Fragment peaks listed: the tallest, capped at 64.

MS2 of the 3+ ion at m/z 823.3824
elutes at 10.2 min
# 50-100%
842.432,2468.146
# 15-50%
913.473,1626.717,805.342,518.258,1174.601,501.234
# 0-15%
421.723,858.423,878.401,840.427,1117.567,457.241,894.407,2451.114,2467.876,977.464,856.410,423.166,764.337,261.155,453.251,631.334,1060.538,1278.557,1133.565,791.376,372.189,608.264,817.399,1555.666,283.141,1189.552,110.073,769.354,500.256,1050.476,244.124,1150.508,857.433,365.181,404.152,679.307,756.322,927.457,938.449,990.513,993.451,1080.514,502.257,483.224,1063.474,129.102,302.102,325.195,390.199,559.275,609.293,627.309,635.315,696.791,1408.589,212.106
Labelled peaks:
| m/z | ion |
|---|---|
| 261.155 | y2 +NK |
| 390.199 | y3 +E |
| 518.258 | y4 +Q |
| 631.334 | y5 +I |
| 842.432 | y7 +PN |
| 421.723 | y7++ |
| 913.473 | y8 +A |
| 457.241 | y8++ |
| 1060.538 | y9 +F |
| 1117.567 | y10 +G |
| 559.275 | y10++ |
| 1174.601 | y11 +G |
| 679.307 | b6 |
| 894.407 | b8 +TN |
| 993.451 | b9 +V |
| 1050.476 | b10 +G |
| 1408.589 | b14 |
| 1555.666 | b15 +F |
| 1626.717 | b16 +A |
| 129.102 | y1-H2O |
| 372.189 | y3-H2O |
| 500.256 | y4-H2O |
| 501.234 | y4-NH3 |
| 805.342 | b16-NH3++ |
| 2468.146 | precursor |
| 283.141 | int APN |
Candidates, best first:
1) KYGQDSTNVGDEGGFAPNIQENK | firm
Chemical formula: C104H158N30O40 | Residues the ladder does not order: K1-S6, T7-N8, D11-E12, P17-N18, N22-K23

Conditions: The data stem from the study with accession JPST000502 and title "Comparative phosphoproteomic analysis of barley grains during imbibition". Experimental condition: organism: Hordeum vulgare; strain: Golden Promise; material: embryo; extract: phosphopeptide enrichment (HAMMOC, titania). Enzyme used for proteolysis: trypsin. Instrument of acquisition: TripleTOF 5600.